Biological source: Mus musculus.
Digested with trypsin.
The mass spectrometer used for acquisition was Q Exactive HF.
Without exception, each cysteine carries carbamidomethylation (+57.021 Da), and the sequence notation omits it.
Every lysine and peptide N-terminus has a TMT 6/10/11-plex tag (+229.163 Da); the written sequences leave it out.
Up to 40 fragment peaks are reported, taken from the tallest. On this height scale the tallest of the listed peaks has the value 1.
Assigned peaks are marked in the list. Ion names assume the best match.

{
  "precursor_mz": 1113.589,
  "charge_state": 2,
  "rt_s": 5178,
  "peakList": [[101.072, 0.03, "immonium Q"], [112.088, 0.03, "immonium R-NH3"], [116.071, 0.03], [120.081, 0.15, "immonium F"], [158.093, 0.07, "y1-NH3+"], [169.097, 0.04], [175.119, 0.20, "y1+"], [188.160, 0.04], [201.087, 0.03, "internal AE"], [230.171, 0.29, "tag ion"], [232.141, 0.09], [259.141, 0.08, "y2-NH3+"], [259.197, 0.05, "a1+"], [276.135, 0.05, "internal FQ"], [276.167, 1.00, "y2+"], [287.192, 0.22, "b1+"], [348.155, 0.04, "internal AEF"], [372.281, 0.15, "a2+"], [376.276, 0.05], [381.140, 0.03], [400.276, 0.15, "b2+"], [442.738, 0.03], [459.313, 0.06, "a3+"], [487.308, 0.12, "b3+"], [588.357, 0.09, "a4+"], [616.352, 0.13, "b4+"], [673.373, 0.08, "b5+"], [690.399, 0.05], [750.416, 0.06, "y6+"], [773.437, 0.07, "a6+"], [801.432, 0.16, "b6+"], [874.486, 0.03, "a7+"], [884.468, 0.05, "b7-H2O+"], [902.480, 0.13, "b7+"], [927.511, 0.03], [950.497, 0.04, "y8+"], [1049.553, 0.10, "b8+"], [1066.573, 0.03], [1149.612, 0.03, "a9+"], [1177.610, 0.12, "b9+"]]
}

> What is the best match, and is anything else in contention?
GLSEGQTFQVAEFIVDTR, high